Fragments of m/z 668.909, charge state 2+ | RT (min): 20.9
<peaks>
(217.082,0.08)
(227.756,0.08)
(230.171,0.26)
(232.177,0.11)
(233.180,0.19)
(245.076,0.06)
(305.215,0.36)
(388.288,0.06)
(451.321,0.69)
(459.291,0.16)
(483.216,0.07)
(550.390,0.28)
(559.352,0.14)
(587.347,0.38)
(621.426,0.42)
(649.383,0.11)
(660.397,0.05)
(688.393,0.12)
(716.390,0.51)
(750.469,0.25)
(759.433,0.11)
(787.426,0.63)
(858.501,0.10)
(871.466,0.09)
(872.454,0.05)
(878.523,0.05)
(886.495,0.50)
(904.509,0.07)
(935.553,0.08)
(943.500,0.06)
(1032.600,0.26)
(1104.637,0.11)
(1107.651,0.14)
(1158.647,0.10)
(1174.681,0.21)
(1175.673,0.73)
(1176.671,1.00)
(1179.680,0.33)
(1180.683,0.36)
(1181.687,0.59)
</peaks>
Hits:
  [TMTpro]-PGQEAVK[TMTpro] - 0.99
Elemental formula: C47[13C]14H103N11[15N]4O17; Bonds covered: 6 of 6; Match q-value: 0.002; Source protein: Thioredoxin domain-containing protein 5 (TXNDC5, Q8NBS9); Position in protein: 144-150; Residues the ladder does not order: none
Ion assignments:
<peaks>
(217.082,0.08) "?"
(227.756,0.08) "?"
(230.171,0.26) "?"
(232.177,0.11) "?"
(233.180,0.19) "?"
(245.076,0.06) "?"
(305.215,0.36) "intact tag"
(388.288,0.06) "?"
(451.321,0.69) "y1"
(459.291,0.16) "b2"
(483.216,0.07) "?"
(550.390,0.28) "y2"
(559.352,0.14) "a3"
(587.347,0.38) "b3"
(621.426,0.42) "y3"
(649.383,0.11) "?"
(660.397,0.05) "parent-NH3^2+"
(688.393,0.12) "a4"
(716.390,0.51) "b4"
(750.469,0.25) "y4"
(759.433,0.11) "a5"
(787.426,0.63) "b5"
(858.501,0.10) "a6"
(871.466,0.09) "?"
(872.454,0.05) "?"
(878.523,0.05) "y5"
(886.495,0.50) "b6"
(904.509,0.07) "?"
(935.553,0.08) "y6"
(943.500,0.06) "?"
(1032.600,0.26) "?"
(1104.637,0.11) "?"
(1107.651,0.14) "?"
(1158.647,0.10) "?"
(1174.681,0.21) "?"
(1175.673,0.73) "?"
(1176.671,1.00) "?"
(1179.680,0.33) "?"
(1180.683,0.36) "?"
(1181.687,0.59) "?"
</peaks>

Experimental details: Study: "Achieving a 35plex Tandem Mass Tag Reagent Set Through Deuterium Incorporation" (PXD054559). The sample was obtained from Homo sapiens. Sample conditions: material: cells. Digestion protease: trypsin. Peptides were fragmented with HCD.